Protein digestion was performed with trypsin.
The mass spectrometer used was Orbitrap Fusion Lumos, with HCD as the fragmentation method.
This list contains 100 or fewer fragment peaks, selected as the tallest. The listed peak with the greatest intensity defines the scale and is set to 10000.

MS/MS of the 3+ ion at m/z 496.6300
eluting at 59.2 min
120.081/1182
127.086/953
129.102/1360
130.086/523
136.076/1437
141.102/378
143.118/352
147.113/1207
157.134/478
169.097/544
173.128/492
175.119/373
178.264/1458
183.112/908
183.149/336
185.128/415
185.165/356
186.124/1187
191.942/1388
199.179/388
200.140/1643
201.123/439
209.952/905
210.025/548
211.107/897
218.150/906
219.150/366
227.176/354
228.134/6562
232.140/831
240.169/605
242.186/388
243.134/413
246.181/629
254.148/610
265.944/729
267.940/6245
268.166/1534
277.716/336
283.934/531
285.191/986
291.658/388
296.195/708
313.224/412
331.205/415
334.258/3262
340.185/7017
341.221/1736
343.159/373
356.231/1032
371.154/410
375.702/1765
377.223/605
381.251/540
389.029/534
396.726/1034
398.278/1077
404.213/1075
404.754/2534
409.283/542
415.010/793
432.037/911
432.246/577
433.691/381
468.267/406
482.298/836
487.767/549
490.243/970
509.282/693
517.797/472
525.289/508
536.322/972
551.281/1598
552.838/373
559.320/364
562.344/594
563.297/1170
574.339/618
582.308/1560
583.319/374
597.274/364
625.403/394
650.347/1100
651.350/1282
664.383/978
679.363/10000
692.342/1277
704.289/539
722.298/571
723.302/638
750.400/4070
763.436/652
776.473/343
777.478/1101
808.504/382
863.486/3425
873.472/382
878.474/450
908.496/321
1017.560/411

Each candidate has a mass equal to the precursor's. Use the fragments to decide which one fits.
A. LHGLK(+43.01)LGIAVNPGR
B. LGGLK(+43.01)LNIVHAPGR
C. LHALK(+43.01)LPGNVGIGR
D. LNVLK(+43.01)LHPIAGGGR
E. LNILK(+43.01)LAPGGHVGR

LNILK(+43.01)LAPGGHVGR, labeled E. Number of matched b and y ions: 2 for A, 8 for B, 2 for C, 3 for D and 19 for E.

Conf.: good, 90%
Fragment annotation: 175.119 (y(1)), 232.140 (y(2)), 331.205 (y(3)), 468.267 (y(4)), 525.289 (y(5)), 582.308 (y(6)), 291.658 (y(6)++), 679.363 (y(7)), 340.185 (y(7)++), 750.400 (y(8)), 375.702 (y(8)++), 863.486 (y(9)), 432.246 (y(9)++), 517.797 (y(10)++), 574.339 (y(11)++), 228.134 (b(2)), 341.221 (b(3)), 625.403 (b(5)), 482.298 (b(9)++), 1017.560 (y(10)-NH3), 509.282 (y(10)-NH3++), 211.107 (b(2)-NH3), 200.140 (a(2)), 313.224 (a(3)), 141.102 (internal AP-CO), 157.134 (internal LA-CO), 169.097 (internal AP), 185.128 (internal LA), 199.179 (internal IL-CO), 227.176 (internal IL), 285.191 (internal LK(+43.01)), 356.231 (internal K(+43.01)LA), 398.278 (internal ILK(+43.01))